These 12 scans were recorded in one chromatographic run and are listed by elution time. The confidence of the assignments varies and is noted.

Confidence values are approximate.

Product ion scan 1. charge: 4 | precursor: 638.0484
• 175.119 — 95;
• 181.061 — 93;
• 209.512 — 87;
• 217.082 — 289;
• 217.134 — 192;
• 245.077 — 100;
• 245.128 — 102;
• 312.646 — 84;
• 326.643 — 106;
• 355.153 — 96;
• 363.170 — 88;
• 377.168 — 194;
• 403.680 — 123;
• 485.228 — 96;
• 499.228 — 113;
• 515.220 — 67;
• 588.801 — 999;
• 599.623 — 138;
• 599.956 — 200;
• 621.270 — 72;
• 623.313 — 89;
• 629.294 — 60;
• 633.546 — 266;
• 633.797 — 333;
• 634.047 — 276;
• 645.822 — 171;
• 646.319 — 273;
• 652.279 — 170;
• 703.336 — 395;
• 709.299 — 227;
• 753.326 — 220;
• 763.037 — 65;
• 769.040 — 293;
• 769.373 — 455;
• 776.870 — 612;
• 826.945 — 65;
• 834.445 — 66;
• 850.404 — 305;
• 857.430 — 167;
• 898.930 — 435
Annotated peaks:
  175.119 y1+
  217.082 a2+
  217.134 int(PF-CO)
  245.077 b2+
  245.128 int(PF)
  326.643 b6++
  377.168 b7++
  499.228 b9++
  515.220 b5+
  588.801 y8++
  599.623 y13+++
  599.956 y13+++ 13C
  621.270 b11-NH3++
  633.546 prec-H2O++++
  633.797 prec-NH3++++
  634.047 prec-NH3++++ 13C
  646.319 y9++
  652.279 b6+
  703.336 y10++
  753.326 b7+
  769.040 y18+++
  769.373 y18+++ 13C
  776.870 y11++
  850.404 y12++
  857.430 y6+
  898.930 y13++
Sequence: DEGGRHTPFFNN(deam)YRPQFYFR
Assignment confidence: moderate
Close rivals: DEGGRHTPFFN(deam)NYRPQFYFR (very low)
Source protein: Elongation factor Tu (tuf1, Q0K5Z9)

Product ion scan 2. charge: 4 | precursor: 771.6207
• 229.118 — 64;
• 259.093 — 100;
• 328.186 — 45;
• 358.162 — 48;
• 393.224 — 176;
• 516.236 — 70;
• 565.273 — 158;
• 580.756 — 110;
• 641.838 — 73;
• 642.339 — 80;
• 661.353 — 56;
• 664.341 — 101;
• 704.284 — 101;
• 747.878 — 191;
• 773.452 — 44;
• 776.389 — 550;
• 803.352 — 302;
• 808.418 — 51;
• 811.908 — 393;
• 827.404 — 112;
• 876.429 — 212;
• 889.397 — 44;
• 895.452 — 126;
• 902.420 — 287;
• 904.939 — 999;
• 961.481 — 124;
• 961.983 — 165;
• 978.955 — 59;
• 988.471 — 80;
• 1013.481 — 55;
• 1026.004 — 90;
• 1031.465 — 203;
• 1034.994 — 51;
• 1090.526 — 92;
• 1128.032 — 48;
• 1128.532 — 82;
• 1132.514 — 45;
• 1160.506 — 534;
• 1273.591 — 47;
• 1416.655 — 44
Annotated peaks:
  229.118 int(EV)
  259.093 int(EE)
  328.186 int(EVV)
  358.162 int(VEE)
  393.224 y3+
  516.236 b9++
  565.273 y5+
  580.756 b10++
  641.838 y10++
  642.339 y10++ 13C
  664.341 y6+
  704.284 b6+
  747.878 y12++
  776.389 y13++
  803.352 b7+
  811.908 y14++
  827.404 y7+
  876.429 y15++
  902.420 b8+
  904.939 y16++
  961.481 y17++
  961.983 y17++ 13C
  1013.481 y8+
  1026.004 y18++
  1031.465 b9+
  1034.994 b19++
  1090.526 y19++
  1128.032 b20++
  1128.532 b20++ 13C
  1132.514 a10+
  1160.506 b10+
  1273.591 b11+
Sequence: STDRDEVVEEIGEAGPDRIWYVGDAFR as its M+2 isotope
Assignment confidence: very high
Source protein: Carbamoyl phosphate synthase large chain (carB2, Q0K8Y0)

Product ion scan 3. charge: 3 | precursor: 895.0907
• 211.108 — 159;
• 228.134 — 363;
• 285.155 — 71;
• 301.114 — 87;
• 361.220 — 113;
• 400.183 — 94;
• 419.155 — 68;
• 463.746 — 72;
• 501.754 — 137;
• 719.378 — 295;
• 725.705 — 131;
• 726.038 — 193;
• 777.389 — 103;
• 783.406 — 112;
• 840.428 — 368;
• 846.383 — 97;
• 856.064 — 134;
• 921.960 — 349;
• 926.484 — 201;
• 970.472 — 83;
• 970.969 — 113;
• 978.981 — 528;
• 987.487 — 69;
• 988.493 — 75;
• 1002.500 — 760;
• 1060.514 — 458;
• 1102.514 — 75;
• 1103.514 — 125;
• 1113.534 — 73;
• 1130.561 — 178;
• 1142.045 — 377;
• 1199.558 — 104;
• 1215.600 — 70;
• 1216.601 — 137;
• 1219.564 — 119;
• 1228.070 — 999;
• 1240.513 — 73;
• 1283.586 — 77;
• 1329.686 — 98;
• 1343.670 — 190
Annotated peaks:
  211.108 b2-NH3+
  228.134 b2+
  285.155 b3+
  301.114 int(QGD)
  361.220 y3+
  400.183 b4+
  463.746 y7++
  719.378 y12++
  783.406 y13++
  840.428 y14++
  921.960 y15++
  926.484 y7+
  970.472 y16-NH3++
  970.969 y16-NH3++ 13C
  978.981 y16++
  1060.514 y17++
  1142.045 y18++
  1199.558 y19++
  1219.564 y20-NH3++
  1228.070 y20++
  1283.586 y21-NH3++
Sequence: VQGDYYNYNQPTVVDFFRDVSR as its M+1 isotope
Assignment confidence: very high
Source protein: Copper resistance protein A, multi-copper oxidase (copA, Q0JZ57)

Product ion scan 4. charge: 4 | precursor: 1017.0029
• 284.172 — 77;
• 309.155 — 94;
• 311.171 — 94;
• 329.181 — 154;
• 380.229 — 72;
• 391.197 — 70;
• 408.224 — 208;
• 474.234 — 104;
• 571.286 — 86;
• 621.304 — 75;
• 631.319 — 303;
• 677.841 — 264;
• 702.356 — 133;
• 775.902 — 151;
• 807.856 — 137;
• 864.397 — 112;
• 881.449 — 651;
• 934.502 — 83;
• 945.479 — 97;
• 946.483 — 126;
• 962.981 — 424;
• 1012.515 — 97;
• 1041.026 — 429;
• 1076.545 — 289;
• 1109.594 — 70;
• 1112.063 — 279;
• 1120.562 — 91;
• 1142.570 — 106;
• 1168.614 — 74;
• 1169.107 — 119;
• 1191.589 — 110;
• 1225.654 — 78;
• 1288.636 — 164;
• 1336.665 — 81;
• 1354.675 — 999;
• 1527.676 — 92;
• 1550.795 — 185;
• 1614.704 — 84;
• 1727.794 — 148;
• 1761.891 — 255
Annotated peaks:
  284.172 y2+
  309.155 int(PNP)
  311.171 b4-H2O+
  329.181 b4+
  391.197 int(AGVY)
  408.224 int(PNPV)
  474.234 b5-H2O+
  621.304 b6-H2O+
  677.841 y12++
  775.902 y14++
  807.856 b15++
  864.397 b16++
  881.449 y16++
  934.502 y8+
  962.981 y17++
  1012.515 y18++
  1041.026 y19++
  1076.545 y20++
  1112.063 y21++
  1120.562 y10+
  1168.614 y22++
  1169.107 y22++ 13C
  1336.665 y12-H2O+
  1354.675 y12+
  1550.795 y14+
  1614.704 b15+
  1727.794 b16+
  1761.891 y16+
Sequence: SIGAYFMVDMAHYAGLIAAGVYPNPVPHADFVTTTTHK as its M+2 isotope
Assignment confidence: high
Source protein: Serine hydroxymethyltransferase (glyA, Q0K7W0)

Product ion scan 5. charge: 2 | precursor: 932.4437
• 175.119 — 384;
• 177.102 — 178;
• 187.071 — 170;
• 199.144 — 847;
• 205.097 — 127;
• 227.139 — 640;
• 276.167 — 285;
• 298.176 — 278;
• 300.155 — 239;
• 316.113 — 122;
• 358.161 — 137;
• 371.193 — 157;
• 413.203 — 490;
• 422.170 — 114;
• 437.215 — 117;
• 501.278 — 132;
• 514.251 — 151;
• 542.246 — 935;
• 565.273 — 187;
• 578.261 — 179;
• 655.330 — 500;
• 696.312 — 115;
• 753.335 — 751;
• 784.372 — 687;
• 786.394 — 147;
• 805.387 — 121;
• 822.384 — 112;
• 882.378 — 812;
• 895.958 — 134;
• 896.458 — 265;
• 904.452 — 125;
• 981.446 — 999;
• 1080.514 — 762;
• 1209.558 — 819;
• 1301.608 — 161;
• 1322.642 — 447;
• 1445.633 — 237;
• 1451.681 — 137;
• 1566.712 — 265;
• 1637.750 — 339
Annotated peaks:
  175.119 y1+
  187.071 int(AD)
  199.144 a2+
  227.139 b2+
  298.176 b3+
  300.155 int(LAD)
  316.113 int(ADE)
  358.161 int(DEL)
  413.203 b4+
  437.215 y3+
  514.251 a5+
  542.246 b5+
  565.273 y4+
  655.330 b6+
  696.312 y5+
  753.335 y6+
  784.372 b7+
  882.378 y7+
  981.446 y8+
  1080.514 y9+
  1209.558 y10+
  1322.642 y11+
  1451.681 y12+
  1566.712 y13+
  1637.750 y14+
Sequence: (+26)-SLADELEVVEGMQFDR
Assignment confidence: high
Source protein: Chaperonin GroEL (groEL, Q0KDR7)

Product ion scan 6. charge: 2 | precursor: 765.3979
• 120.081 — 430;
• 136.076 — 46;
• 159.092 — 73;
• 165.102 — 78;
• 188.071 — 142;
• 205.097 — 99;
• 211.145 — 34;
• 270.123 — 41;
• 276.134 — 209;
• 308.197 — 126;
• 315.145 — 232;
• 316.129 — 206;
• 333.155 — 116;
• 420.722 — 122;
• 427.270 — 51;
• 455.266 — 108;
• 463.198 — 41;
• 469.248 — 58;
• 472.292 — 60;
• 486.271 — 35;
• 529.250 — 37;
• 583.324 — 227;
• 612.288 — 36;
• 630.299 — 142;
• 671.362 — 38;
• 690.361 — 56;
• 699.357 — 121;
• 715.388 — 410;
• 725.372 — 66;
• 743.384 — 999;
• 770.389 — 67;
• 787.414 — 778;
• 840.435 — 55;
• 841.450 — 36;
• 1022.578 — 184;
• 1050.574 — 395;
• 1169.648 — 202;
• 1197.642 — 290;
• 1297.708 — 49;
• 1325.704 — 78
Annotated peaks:
  120.081 F immonium
  159.092 W immonium
  205.097 y1+
  211.145 int(LP)
  276.134 int(FQ)
  308.197 int(LPP)
  315.145 y2-H2O+
  316.129 y2-NH3+
  333.155 y2+
  420.722 b7++
  455.266 int(PPLF)
  463.198 y3-NH3+
  469.248 b8++
  486.271 int(PLFQ)
  529.250 b4+
  583.324 int(PPLFQ)
  612.288 b5-H2O+
  630.299 b5+
  690.361 y5+
  715.388 a6+
  725.372 b6-H2O+
  743.384 b6+
  770.389 y6-NH3+
  787.414 y6+
  840.435 b7+
  1022.578 a9+
  1050.574 b9+
  1169.648 a10+
  1197.642 b10+
  1297.708 a11+
  1325.704 b11+
Sequence: RDAWTLPPLFQW
Assignment confidence: very high
Source protein: Phosphoribosylformylglycinamidine cyclo-ligase (purM, Q0K769)

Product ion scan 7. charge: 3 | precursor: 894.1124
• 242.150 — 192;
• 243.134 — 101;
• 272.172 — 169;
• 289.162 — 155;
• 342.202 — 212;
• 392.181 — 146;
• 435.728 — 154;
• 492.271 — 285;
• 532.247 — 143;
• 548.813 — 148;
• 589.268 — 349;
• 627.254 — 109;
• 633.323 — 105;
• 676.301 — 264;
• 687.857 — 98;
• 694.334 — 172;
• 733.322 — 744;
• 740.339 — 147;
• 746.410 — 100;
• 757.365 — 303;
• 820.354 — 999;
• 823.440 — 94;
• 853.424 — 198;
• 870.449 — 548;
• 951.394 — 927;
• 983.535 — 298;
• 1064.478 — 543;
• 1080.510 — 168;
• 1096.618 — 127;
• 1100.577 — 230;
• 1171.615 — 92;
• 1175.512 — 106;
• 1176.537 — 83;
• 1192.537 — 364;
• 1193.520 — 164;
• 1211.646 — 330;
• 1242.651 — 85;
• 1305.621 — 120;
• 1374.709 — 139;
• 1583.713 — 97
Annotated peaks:
  242.150 int(QL)
  289.162 y2+
  342.202 int(IID)
  392.181 int(IDY)
  532.247 y5+
  589.268 y6+
  627.254 b6-NH3+
  676.301 y7+
  733.322 y8+
  740.339 b7-NH3+
  757.365 b7+
  820.354 y9+
  853.424 b8-NH3+
  870.449 b8+
  951.394 y10+
  983.535 b9+
  1064.478 y11+
  1096.618 b10+
  1175.512 y12-NH3+
  1192.537 y12+
  1211.646 b11+
  1305.621 y13+
  1374.709 b12+
  1583.713 y15+
Sequence: QC(cam)GQLGLIIIDYLQLMSGSGGGENR as its M+1 isotope
Assignment confidence: very high
Source protein: Replicative DNA helicase (dnaB, Q0K9E9)

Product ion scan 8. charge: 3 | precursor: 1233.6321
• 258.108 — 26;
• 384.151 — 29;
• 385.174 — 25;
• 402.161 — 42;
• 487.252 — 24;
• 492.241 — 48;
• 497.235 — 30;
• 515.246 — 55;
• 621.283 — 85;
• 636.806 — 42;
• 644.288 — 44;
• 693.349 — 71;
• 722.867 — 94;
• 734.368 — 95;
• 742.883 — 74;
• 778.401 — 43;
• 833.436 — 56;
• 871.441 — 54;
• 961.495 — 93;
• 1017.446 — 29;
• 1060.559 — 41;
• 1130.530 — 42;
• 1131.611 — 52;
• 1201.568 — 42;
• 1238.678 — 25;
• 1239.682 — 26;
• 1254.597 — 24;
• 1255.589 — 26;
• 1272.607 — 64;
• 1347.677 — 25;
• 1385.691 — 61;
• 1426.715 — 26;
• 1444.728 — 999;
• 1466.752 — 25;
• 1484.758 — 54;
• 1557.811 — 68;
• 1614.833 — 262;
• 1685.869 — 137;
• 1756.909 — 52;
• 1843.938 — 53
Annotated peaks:
  258.108 int(AEG)
  384.151 b5-H2O+
  385.174 int(PSEA)
  402.161 b5+
  487.252 a6+
  492.241 y4+
  497.235 b6-H2O+
  515.246 b6+
  621.283 y5+
  644.288 b7+
  722.867 y13++
  734.368 y6+
  833.436 y7+
  961.495 y8+
  1017.446 b11+
  1060.559 y9+
  1130.530 b12+
  1201.568 b13+
  1254.597 b14-H2O+
  1255.589 b14-NH3+
  1272.607 b14+
  1347.677 y12+
  1385.691 b15+
  1426.715 y13-H2O+
  1444.728 y13+
  1466.752 b16-H2O+
  1484.758 b16+
  1557.811 y14+
  1614.833 y15+
  1685.869 y16+
  1756.909 y17+
  1843.938 y18+
Sequence: GGSEAIESNTALAALVAEGLSAAGLPSEAVQVIETTDR as its M+1 isotope
Assignment confidence: very high
Source protein: Gamma-glutamyl phosphate reductase (proA, Q0K710)

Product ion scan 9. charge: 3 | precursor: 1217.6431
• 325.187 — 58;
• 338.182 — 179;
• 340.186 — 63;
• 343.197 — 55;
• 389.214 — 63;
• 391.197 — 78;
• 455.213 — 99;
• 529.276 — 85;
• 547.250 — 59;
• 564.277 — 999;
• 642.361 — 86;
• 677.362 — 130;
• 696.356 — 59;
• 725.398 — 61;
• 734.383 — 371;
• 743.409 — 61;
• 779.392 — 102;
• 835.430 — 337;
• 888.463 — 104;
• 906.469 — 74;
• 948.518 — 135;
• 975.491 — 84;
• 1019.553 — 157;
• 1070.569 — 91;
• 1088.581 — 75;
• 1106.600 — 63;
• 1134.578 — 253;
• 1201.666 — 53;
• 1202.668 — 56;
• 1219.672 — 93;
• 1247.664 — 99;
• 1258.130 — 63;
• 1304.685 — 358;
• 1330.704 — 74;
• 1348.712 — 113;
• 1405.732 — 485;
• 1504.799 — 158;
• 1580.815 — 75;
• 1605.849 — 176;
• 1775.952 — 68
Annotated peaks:
  325.187 b3-H2O+
  338.182 y2+
  340.186 int(LEP)
  343.197 b3+
  455.213 int(PLED)
  529.276 b4+
  547.250 y4-NH3+
  564.277 y4+
  642.361 b5+
  677.362 y5+
  725.398 b6-H2O+
  734.383 y6+
  743.409 b6+
  835.430 y7+
  888.463 b7-H2O+
  906.469 b7+
  948.518 y8+
  975.491 b8-H2O+
  1019.553 y9+
  1088.581 b9-H2O+
  1134.578 y10+
  1201.666 b10-H2O+
  1202.668 b10-H2O+ 13C
  1219.672 b10+
  1247.664 y11+
  1304.685 y12+
  1330.704 b11-H2O+
  1348.712 b11+
  1405.732 y13+
  1504.799 y14+
  1605.849 y15+
  1775.952 y17+
Sequence: LTQWLTYSLLEPLEDAGLTVTGLDALTGLPEYR as its M+2 isotope
Assignment confidence: very high
Source protein: DUF1688 family protein (H16_B1596, Q0K0U3)

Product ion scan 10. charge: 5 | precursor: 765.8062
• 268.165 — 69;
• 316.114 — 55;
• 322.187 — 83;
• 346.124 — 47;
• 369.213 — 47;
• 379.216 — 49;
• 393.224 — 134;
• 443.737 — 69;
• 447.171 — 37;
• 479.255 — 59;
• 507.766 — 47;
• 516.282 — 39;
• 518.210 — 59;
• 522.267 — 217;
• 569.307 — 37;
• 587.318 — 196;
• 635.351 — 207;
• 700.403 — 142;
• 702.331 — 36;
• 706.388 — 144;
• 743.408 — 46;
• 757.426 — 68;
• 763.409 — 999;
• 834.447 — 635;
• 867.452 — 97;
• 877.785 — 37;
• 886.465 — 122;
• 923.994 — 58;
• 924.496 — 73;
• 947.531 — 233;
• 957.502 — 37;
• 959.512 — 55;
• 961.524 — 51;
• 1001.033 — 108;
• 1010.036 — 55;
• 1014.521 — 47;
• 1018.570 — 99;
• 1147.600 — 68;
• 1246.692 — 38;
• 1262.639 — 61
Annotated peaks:
  268.165 int(PVA)
  316.114 int(DEA)
  322.187 y2+
  346.124 int(TDE)
  369.213 int(PVAT)
  393.224 y3+
  447.171 int(TTDE)
  516.282 int(PVATF)
  522.267 y4+
  587.318 int(PVATFA)
  635.351 y5+
  706.388 y6+
  743.408 b8+
  763.409 y7+
  834.447 y8+
  947.531 y9+
  1018.570 y10+
  1147.600 y11+
  1262.639 y12+
Sequence: GVPVATFAIGEAGAANAALHAIATLATTDEALAGALEAFR as its M+2 isotope
Assignment confidence: high
Close rivals: GVPVATFAIGEAGAAN(deam)AALHAIATLATTDEALAGALEAFR as its M+1 isotope (very low)
Source protein: N5-carboxyaminoimidazole ribonucleotide mutase (purE, Q0KE52)

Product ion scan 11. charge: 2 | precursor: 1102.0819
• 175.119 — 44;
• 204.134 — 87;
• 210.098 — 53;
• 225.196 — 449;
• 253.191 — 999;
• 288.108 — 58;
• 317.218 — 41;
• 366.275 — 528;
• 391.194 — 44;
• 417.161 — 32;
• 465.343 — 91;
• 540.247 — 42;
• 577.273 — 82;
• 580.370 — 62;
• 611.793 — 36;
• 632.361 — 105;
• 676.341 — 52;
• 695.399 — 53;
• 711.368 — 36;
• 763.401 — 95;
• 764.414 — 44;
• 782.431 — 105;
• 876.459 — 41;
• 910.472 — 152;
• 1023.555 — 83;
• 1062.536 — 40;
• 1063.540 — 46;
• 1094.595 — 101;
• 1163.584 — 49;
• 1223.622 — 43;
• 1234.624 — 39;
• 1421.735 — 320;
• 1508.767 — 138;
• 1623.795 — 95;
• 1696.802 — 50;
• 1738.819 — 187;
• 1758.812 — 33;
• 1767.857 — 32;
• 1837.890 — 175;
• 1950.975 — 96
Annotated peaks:
  204.134 y2+
  225.196 a2+
  253.191 b2+
  317.218 y3+
  366.275 b3+
  417.161 int(VDDS)
  465.343 b4+
  580.370 b5+
  632.361 y6+
  695.399 b6+
  711.368 y13++
  763.401 y7+
  764.414 b7-H2O+
  782.431 b7+
  910.472 y8+
  1023.555 y9+
  1094.595 y10+
  1421.735 y13+
  1508.767 y14+
  1623.795 y15+
  1738.819 y16+
  1837.890 y17+
  1950.975 y18+
Sequence: (+26)-ILIVDDSPTEALFMSDLLGK
Assignment confidence: moderate

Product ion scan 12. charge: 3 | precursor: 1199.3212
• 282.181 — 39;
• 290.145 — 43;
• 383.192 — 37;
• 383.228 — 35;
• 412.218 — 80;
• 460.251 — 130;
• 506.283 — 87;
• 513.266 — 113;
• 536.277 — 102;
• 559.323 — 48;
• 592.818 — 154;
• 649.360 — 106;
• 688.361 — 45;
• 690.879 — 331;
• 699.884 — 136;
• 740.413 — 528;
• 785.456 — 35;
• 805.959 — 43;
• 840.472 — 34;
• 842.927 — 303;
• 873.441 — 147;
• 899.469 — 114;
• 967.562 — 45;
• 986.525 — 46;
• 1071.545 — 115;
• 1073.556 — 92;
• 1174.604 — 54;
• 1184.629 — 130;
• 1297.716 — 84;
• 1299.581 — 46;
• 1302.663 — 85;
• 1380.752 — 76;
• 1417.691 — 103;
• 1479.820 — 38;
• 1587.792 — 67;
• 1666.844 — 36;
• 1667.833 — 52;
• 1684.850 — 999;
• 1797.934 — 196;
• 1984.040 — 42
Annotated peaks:
  290.145 y2+
  383.192 int(PGLD)
  412.218 b4+
  460.251 y4+
  513.266 b5+
  559.323 y5+
  688.361 y6+
  842.927 y16++
  873.441 y8+
  899.469 y17++
  986.525 y9+
  1071.545 b10+
  1073.556 y10+
  1174.604 y11+
  1184.629 b11+
  1297.716 b12+
  1302.663 y12+
  1380.752 b13-H2O+
  1417.691 y13+
  1479.820 b14-H2O+
  1587.792 y15+
  1666.844 y16-H2O+
  1667.833 y16-NH3+
  1684.850 y16+
  1797.934 y17+
  1984.040 y19+
Sequence: SPNITPVQYAILTVLSVLPGLDQTSLGQEVGLDR as its M+2 isotope
Assignment confidence: very high

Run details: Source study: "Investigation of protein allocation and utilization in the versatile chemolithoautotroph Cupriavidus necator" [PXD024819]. The sample material stems from Cupriavidus necator H16. Bead-beating lysis in urea/TEAB, DTT reduction, chloroacetamide alkylation, Lys-C and trypsin digestion, SPE cleanup; nanoLC C18 (50 cm) 90 min gradient on Q Exactive HF, data-dependent top-8 acquisition, label-free. Sample details: strain: H16 (DSM 428); genome: GCA_000009285.2; material: whole cells; setting: chemostat steady state; medium: minimal medium, ammonium limitation (fructose carbon source); dilution rate: 0.20 per hour. Protein cleavage by trypsin. These are HCD spectra acquired on Q Exactive HF.